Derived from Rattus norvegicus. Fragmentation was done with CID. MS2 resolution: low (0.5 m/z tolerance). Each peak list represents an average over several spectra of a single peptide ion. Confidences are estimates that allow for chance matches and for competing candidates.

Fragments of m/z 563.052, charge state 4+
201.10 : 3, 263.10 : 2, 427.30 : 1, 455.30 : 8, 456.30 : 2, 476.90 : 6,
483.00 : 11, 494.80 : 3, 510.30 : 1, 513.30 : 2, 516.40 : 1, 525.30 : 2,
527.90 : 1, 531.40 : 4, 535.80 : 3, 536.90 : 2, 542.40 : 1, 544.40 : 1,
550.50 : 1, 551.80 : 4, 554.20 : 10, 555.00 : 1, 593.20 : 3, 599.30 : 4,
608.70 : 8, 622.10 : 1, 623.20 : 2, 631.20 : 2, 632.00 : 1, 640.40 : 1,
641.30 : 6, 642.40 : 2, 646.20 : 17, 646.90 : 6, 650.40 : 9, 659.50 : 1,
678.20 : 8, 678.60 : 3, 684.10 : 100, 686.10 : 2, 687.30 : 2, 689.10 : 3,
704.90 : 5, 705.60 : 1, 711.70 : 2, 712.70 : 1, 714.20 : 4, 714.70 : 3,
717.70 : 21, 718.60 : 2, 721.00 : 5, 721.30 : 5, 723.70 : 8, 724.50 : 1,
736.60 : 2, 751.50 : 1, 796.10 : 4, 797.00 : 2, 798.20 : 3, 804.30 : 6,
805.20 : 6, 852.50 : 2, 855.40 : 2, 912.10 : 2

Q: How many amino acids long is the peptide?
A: It has 19 residues.

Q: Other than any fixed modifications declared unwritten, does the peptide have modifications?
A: The answer is no.

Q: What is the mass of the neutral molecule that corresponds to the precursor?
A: M = (m/z − 1.00728) × 4 = 2248.179 Da.

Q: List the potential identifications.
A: VTILIYGLHHNPSYWPNPK
Posterior probability: 0.99

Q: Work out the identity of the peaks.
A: b2 201.10; y4 455.30; y4 isotope 456.30; b13^3 483.00; y8^2 494.80; y9^2 551.80; y5 641.30; y5 isotope 642.40; y16^3 646.20; y17^3 684.10; y18^3 717.70; y6 804.30; y15^2 912.10